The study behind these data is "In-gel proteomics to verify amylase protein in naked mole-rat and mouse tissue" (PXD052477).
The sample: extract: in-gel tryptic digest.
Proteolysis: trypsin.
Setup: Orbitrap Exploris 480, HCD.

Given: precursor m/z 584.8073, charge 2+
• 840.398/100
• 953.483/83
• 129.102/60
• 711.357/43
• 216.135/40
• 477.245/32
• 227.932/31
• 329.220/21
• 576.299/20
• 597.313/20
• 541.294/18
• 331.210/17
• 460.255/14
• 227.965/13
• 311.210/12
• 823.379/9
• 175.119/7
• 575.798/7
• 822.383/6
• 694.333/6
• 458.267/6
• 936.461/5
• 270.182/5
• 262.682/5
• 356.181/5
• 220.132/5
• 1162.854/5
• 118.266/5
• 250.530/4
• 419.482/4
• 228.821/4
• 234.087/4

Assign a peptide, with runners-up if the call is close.
SKIENHEGVR 99%

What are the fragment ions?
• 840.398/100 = y7
• 953.483/83 = y8
• 129.102/60 = ?
• 711.357/43 = y6
• 216.135/40 = b2
• 477.245/32 = y8++
• 227.932/31 = ?
• 329.220/21 = b3
• 576.299/20 = p-NH3++
• 597.313/20 = y5
• 541.294/18 = y9++
• 331.210/17 = y3
• 460.255/14 = y4
• 227.965/13 = ?
• 311.210/12 = b3-H2O
• 823.379/9 = y7-NH3
• 175.119/7 = y1
• 575.798/7 = p-H2O++
• 822.383/6 = y7-H2O
• 694.333/6 = y6-NH3
• 458.267/6 = b4
• 936.461/5 = y8-NH3
• 270.182/5 = ?
• 262.682/5 = ?
• 356.181/5 = y6++
• 220.132/5 = ?
• 1162.854/5 = ?
• 118.266/5 = ?
• 250.530/4 = ?
• 419.482/4 = ?
• 228.821/4 = ?
• 234.087/4 = ?

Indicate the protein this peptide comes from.
Pyruvate kinase PKM (Pkm, P52480, Mus musculus), residues 269 to 278; the same sequence is also encoded elsewhere (other genes: 2).

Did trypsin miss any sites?
1 (after K2).

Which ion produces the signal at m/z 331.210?
For m/z 331.210, the assignment is y3: the last 3 residues (GVR), charge 1+.